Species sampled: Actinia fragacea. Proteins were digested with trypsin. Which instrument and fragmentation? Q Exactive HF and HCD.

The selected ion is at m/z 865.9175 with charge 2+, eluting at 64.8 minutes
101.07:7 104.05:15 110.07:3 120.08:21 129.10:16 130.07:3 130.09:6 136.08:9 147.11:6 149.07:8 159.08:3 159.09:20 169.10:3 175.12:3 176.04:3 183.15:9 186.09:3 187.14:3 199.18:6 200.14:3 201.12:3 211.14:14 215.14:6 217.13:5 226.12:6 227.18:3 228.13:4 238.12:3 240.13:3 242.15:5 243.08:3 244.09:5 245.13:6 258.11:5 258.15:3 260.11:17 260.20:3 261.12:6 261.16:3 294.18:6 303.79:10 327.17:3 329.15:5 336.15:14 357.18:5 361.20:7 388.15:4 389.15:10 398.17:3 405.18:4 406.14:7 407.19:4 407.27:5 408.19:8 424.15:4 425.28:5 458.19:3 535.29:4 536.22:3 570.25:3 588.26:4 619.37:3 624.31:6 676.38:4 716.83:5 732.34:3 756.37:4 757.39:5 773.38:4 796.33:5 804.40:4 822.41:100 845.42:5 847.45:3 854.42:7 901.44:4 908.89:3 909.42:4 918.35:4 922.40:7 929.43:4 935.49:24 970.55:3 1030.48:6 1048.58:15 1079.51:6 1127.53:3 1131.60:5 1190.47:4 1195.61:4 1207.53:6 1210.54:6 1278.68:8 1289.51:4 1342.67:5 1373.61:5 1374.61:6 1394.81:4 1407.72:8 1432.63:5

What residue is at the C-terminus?
Arginine, written R.

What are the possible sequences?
{"MQEFM(ox)LLPTGASSFR": "confident"}

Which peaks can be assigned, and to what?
[(101.07, "imm. Q"), (104.05, "imm. M"), (120.08, "imm. F"), (175.12, "y1"), (243.08, "b2-NH3"), (260.11, "b2"), (327.17, "internal PTGA"), (389.15, "b3"), (405.18, "internal QEF"), (406.14, "internal EFM(ox)-H2O"), (408.19, "internal FM(ox)L"), (424.15, "internal EFM(ox)"), (425.28, "internal LLPT"), (536.22, "b4"), (624.31, "y6"), (732.34, "b6-CH4SO"), (796.33, "b6"), (804.40, "y8-H2O"), (822.41, "y8"), (845.42, "b7-CH4SO"), (909.42, "b7"), (935.49, "y9"), (1048.58, "y10"), (1195.61, "y11"), (1278.68, "y12-CH4SO"), (1342.67, "y12"), (1407.72, "y13-CH4SO")]

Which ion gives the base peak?
Ion y8 is the peak at m/z 822.41: the last 8 residues (PTGASSFR), charge 1+.

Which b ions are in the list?
b2, b3, b4, b6 and b7.

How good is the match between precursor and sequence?
The error is +2.1 ppm relative to the theoretical m/z of 865.9157.

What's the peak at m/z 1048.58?
At m/z 1048.58: y10, corresponding to the last 10 residues (LLPTGASSFR), charge 1+.